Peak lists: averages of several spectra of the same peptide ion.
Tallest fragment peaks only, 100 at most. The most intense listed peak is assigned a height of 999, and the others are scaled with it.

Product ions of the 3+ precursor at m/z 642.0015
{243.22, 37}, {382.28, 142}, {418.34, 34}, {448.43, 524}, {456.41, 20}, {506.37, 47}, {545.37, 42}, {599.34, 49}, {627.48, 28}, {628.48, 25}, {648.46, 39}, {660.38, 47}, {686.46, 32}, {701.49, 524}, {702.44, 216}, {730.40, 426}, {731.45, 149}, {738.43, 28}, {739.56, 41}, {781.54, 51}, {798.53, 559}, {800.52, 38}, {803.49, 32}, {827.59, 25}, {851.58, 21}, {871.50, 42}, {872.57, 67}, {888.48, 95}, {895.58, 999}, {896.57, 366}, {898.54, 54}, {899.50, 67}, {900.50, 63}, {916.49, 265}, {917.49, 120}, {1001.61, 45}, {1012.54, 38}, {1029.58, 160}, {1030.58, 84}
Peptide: MHLYNAWLPPPVSTAAR - high
Monoisotopic mass: 1922.9825 Da
Stretches of unproven order: M1-L3, N5-A6, P11-S13, T14-R17
Annotation: 382.28 b3; 418.34 y4; 448.43 y9^2; 506.37 b8-H2O^2; 545.37 b4; 701.49 y7; 702.44 y7 iso1; 730.40 b6; 731.45 b6 iso1; 798.53 y8; 895.58 y9; 896.57 y9 iso1; 898.54 b7-H2O; 899.50 b7-NH3; 916.49 b7; 917.49 b7 iso1; 1012.54 b8-NH3; 1029.58 b8; 1030.58 b8 iso1

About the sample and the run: Sample: Zea mays. Frag. method: HCD. MS2 resolution: low (0.5 m/z tolerance).